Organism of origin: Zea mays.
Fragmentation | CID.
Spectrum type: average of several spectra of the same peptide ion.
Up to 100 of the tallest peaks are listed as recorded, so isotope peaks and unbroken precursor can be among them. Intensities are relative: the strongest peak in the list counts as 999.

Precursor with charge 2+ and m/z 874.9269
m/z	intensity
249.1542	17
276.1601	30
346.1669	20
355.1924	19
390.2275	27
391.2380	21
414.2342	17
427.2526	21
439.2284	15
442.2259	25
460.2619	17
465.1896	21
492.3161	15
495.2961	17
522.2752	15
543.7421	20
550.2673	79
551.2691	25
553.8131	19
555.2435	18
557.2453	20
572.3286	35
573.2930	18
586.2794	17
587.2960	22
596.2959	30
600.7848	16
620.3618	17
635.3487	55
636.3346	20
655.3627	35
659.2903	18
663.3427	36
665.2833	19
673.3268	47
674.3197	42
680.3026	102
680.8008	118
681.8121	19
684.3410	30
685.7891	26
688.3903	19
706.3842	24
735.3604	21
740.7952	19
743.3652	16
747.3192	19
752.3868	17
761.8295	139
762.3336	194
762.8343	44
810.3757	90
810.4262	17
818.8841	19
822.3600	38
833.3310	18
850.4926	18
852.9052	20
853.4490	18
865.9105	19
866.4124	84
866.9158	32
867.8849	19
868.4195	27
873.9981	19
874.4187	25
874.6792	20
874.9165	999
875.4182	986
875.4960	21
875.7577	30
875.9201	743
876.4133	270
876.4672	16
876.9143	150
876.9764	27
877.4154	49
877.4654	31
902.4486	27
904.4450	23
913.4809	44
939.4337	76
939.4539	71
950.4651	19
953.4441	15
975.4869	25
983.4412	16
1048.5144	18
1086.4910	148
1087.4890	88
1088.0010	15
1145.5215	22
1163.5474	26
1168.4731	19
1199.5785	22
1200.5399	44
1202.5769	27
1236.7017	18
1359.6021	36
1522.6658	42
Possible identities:
#1 IIYC[+57.0215]LFEHSFYTR (confidence 99%)
Backbone bonds with an ion: 10 of 12
Fragment annotation: 276.1601 is y2 | 439.2284 is y3 | 586.2794 is y4 | 673.3268 is y5 | 810.3757 is y6 | 939.4337 is y7 | 1086.4910 is y8 | 543.7421 is y8(2+) | 1199.5785 is y9 | 1359.6021 is y10 | 680.3026 is y10(2+) | 1522.6658 is y11 | 761.8295 is y11(2+) | 390.2275 is b3 | 550.2673 is b4 | 663.3427 is b5 | 810.4262 is b6 | 939.4539 is b7 | 1163.5474 is b9 | 1145.5215 is b9-H2O | 522.2752 is a4 | 635.3487 is a5 | 865.9105 is precursor-H2O(2+) | 866.4124 is precursor-NH3(2+) | 874.9165 is precursor(2+) | 551.2691 is b4 iso1 | 674.3197 is y5 iso1 | 680.8008 is y10(2+) iso1 | 762.3336 is y11(2+) iso1 | 762.8343 is y11(2+) iso2 | 866.9158 is precursor-NH3(2+) iso1 | 875.4182 is precursor(2+) iso1 | 875.9201 is precursor(2+) iso2 | 876.4133 is precursor(2+) iso3 | 1087.4890 is y8 iso1